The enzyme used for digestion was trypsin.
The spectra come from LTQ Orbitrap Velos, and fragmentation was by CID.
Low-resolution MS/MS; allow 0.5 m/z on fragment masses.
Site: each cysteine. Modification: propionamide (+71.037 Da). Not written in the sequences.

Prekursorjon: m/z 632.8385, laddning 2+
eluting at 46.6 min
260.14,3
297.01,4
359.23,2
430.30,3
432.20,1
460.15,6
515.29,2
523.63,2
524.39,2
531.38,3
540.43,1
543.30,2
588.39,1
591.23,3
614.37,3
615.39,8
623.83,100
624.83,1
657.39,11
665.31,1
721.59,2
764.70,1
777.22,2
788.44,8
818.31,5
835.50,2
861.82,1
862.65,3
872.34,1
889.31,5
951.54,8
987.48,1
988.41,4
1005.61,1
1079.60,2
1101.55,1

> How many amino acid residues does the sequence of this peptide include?
The peptide is 11 residues long.

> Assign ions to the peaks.
260.14 y2, 297.01 b3-NH3, 359.23 y3, 430.30 y4, 460.15 b4-NH3, 543.30 y5, 591.23 b5-NH3, 623.83 p-H2O²⁺, 657.39 y6, 788.44 y7, 818.31 b7-NH3, 889.31 b8-NH3, 951.54 y8, 987.48 b9-H2O, 988.41 b9-NH3, 1079.60 y9, 1101.55 b10-NH3

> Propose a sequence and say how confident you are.
QGQYMNLAVLK - 99%